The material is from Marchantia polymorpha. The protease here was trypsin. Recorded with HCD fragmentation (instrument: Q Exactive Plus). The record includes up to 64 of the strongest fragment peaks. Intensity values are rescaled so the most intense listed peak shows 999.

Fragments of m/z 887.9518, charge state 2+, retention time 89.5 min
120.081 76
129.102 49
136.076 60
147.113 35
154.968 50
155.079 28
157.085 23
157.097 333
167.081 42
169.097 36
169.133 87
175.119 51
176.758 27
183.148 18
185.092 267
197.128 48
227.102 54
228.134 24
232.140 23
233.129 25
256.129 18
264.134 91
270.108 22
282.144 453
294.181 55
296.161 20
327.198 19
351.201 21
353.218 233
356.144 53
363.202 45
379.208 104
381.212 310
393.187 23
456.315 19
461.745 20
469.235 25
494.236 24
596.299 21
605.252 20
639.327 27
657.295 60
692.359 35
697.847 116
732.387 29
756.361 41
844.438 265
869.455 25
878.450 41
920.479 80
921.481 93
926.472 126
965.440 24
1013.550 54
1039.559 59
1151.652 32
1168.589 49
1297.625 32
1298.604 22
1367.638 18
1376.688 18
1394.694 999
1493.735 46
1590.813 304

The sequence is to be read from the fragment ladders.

The precursor is at m/z 887.9518, its charge is 2+, and its neutral mass is 1773.889 Da.

y ladder, read from the C-terminal end, beginning with water plus a proton (19.018):
y1 175.119: +156.101 = R
y2 232.140: +57.021 = G
y3 379.208: +147.068 = F
y4 494.236: +115.028 = D
y5 657.295: +163.059 = Y
y6 756.361: +99.066 = V
y7 869.455: +113.094 = L/I
y8 926.472: +57.017 = G
y9 1039.559: +113.087 = L/I
y10 1168.589: +129.030 = E
y12 1394.694: +226.105 = a gap that fits E + P (order open)
y14 1590.813: +196.119 = a gap that fits P + V (order open)
Last y ion to whole peptide (MH+): 184.08 = a gap that fits P + S (order open)

With a proton (1.007) as the starting point, the b ladder from the N-terminus reads:
b2 185.092: +184.085 = a gap that fits P + S (order open)
b3 282.144: +97.052 = P
b4 381.212: +99.068 = V

The steps fix (184.085 Da)PV(226.105 Da)ELGLVYDFGR, where a mass stands for residues that they leave open. Each L may be isoleucine.

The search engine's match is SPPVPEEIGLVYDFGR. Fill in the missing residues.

SP weighs 184.085, for the gap of 184.085.
PE weighs 226.095, for the gap of 226.105.
Peptide mass: 1773.894 Da (calculated).

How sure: firm
Annotation: imm. F 120.081, imm. Y 136.076, a2 157.097, b2-H2O 167.081, int PV-CO 169.133, y1 175.119, b2 185.092, int PV 197.128, int PE 227.102, y2 232.140, b3-H2O 264.134, b3 282.144, int PPV 294.181, a4 353.218, int PEE 356.144, b4-H2O 363.202, y3 379.208, b4 381.212, y4 494.236, y5 657.295, y12 2+ 697.847, y6 756.361, y15 2+ 844.438, y7 869.455, y8 926.472, y9 1039.559, y10 1168.589, y12-H2O 1376.688, y12 1394.694, y14 1590.813